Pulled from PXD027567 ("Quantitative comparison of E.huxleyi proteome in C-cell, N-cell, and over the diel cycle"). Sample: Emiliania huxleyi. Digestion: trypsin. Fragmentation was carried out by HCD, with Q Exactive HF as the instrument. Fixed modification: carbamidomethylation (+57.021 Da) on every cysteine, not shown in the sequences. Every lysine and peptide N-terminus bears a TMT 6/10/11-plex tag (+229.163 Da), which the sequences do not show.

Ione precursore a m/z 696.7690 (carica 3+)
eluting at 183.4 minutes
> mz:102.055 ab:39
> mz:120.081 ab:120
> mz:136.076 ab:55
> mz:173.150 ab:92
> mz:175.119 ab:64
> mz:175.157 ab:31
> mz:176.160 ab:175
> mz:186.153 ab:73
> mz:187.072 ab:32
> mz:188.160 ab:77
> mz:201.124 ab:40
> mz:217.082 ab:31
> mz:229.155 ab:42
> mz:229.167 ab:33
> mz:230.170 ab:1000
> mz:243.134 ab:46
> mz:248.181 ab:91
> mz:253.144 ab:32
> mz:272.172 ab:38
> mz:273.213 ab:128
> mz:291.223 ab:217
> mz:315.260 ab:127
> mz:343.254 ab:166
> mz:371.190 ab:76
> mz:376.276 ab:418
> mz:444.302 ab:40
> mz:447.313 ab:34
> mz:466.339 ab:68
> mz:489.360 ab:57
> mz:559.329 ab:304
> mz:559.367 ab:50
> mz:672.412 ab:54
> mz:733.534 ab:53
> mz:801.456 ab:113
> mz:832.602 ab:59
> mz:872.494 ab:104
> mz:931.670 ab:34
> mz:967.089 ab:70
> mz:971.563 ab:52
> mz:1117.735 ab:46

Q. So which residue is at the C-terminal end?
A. Lysine, symbol K.

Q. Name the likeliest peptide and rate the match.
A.
#1 LTDLEAVGEVVKK - 0.99

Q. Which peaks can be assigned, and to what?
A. 102.055 [Imm-E]; 230.170 [whole tag]; 315.260 [a(1)]; 343.254 [b(1)]; 376.276 [y(1)]; 444.302 [b(2)]; 466.339 [y(4) 2+]; 559.329 [b(3)]; 559.367 [y(6) 2+]; 672.412 [b(4)]; 733.534 [y(2)]; 801.456 [b(5)]; 832.602 [y(3)]; 872.494 [b(6)]; 931.670 [y(4)]; 971.563 [b(7)]; 1117.735 [y(6)]